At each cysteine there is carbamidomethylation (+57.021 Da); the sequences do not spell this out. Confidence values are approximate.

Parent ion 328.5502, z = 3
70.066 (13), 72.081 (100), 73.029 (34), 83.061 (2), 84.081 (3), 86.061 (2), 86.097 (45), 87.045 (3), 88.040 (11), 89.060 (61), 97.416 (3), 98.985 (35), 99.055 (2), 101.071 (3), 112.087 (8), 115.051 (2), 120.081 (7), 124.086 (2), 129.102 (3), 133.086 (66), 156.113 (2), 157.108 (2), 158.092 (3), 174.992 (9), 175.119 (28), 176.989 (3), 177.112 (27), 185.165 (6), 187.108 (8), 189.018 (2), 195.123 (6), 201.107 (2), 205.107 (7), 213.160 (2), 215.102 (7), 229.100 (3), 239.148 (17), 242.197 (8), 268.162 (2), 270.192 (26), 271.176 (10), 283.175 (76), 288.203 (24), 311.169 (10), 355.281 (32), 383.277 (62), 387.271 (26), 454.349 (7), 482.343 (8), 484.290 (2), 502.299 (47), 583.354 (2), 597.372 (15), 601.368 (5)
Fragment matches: 175.119 [y1]; 288.203 [y2]; 387.271 [y3]; 502.299 [y4]; 601.368 [y5]; 270.192 [b2]; 383.277 [b3]; 482.343 [b4]; 597.372 [b5]; 157.108 [y1-H2O]; 158.092 [y1-NH3]; 271.176 [y2-NH3]; 484.290 [y4-H2O]; 583.354 [y5-H2O]; 242.197 [a2]; 355.281 [a3]; 454.349 [a4]; 185.165 [internal-IV-CO]; 187.108 [internal-VD-CO]; 213.160 [internal-IV]; 215.102 [internal-VD]; 72.081 [imm(V)]; 86.097 [imm(L/I)]; 88.040 [imm(D)]; 112.087 [imm(R-NH3)]
Sequences that fit:
#1 RLIVDVIR | 99%
Elemental formula: C44H82N14O11; Matched intensity: 55%; Bond coverage: 6 of 7; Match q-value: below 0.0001; Protein match: Ras GTPase-activating-like protein IQGAP1 (Iqgap1, Q9JKF1); Species: Mus musculus; Order not fixed by the main ion series: R1-L2

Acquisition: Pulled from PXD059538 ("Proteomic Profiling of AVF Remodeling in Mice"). In terms of species, the sample is from Mus musculus. Saline-perfused IVC tissue flash-frozen, lysed in RIPA buffer, homogenized on ice, enzymatically digested; LC-MS/MS on Q Exactive HF. Sample conditions: material: inferior vena cava tissue; time: postoperative day 7. Protein cleavage by trypsin. Run on Q Exactive HF.